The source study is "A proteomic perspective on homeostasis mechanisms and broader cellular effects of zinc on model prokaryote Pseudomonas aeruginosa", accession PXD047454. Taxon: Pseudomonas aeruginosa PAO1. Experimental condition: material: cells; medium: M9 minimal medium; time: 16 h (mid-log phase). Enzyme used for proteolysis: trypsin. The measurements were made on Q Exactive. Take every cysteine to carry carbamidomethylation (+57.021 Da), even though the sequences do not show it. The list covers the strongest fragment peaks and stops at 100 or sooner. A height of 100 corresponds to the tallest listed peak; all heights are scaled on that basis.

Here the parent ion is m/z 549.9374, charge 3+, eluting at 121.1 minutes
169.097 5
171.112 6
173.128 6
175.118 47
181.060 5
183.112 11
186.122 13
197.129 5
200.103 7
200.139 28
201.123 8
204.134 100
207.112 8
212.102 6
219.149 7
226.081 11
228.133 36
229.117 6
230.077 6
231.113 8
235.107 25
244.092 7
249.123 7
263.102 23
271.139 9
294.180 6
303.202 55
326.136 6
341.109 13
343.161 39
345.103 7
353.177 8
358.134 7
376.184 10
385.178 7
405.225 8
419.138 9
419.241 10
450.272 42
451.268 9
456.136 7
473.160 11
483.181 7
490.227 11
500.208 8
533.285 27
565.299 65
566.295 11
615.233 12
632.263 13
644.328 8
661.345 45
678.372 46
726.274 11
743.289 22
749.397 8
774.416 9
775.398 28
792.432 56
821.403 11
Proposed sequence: AAQNDDQLNIDFVGK
Match confidence: 99%
Alternative assignments: none close
Modifications: none | Monoisotopic mass: 1646.7900 Da | Error: +0.2 ppm | Intensity explained: 74% | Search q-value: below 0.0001 | Protein match: Trigger factor (tig, Q9I2U2) | Stretches of unproven order: A1-Q3, G14-K15
Ion assignments: 186.122 y2-H2O, 200.103 int AQ, 200.139 int LN-CO, 201.123 int ID-CO, 204.134 y2, 228.133 int LN, 229.117 int ID, 230.077 int ND, 235.107 int DF-CO, 244.092 int DQ, 263.102 int DF, 271.139 b3, 303.202 y3, 343.161 int NID, 345.103 int NDD, 358.134 int QND, 376.184 int IDF, 385.178 b4, 450.272 y4, 473.160 int QNDD, 483.181 b5-NH3, 490.227 int NIDF, 500.208 b5, 565.299 y5, 566.295 y10-NH3 2+, 615.233 b6, 661.345 y6-NH3, 678.372 y6, 726.274 b7-NH3, 743.289 b7, 774.416 y7-H2O, 775.398 y7-NH3, 792.432 y7